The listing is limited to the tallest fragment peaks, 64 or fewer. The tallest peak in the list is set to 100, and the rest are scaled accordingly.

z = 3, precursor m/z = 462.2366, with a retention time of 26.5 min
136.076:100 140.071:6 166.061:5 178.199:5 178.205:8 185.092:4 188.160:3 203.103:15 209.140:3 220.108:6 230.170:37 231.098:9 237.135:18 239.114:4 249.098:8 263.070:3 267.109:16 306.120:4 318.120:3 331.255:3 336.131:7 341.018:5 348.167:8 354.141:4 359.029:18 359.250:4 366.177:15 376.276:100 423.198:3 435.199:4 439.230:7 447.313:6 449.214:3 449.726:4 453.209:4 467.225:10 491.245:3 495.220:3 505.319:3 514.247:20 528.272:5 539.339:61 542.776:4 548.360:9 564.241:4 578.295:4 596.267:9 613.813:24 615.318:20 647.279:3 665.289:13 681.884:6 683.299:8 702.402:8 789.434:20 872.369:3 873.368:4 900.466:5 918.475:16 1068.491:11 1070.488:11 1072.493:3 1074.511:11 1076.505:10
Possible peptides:
#1 TEVHESYYK[TMT6plex]: near certain
Modifications: a TMT 6/10/11-plex tag on K9
Elemental formula: C60[13C]4H94N13[15N]O20
Calculated monoisotopic mass: 1383.6873 Da
Matched intensity: 68%
Cleavages seen: 7 of 8
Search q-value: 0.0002
Order not shown by the fragments: T1-E2
Peaks accounted for: {"136.08": "imm Y", "203.10": "a2", "209.14": "int VH-CO", "230.17": "whole tag", "231.10": "b2", "237.14": "int VH", "239.11": "int HE-CO", "249.10": "int HE-H2O", "267.11": "int HE", "336.13": "int HES-H2O", "348.17": "int EVH-H2O", "354.14": "int HES", "359.25": "y1-NH3", "366.18": "int EVH", "376.28": "y1", "439.23": "a4", "449.21": "b4-H2O", "453.21": "int VHES", "467.23": "b4", "495.22": "int EVHE", "528.27": "y6²⁺", "539.34": "y2", "596.27": "b5", "665.29": "b6-H2O", "683.30": "b6", "702.40": "y3", "789.43": "y4", "900.47": "y5-H2O", "918.48": "y5"}

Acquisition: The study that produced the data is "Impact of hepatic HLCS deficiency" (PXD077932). Source organism: Mus musculus. Recorded for this sample: run type: fraction series; material: liver; genotype: Hlcs floxed; time: 24 h fasted; tmt mix: eGFP-injected control and iCre-injected Hlcs liver knockout; fraction: 19. Proteolytic enzyme: trypsin. Tandem mass spectra were obtained on Orbitrap Fusion Lumos by means of HCD fragmentation.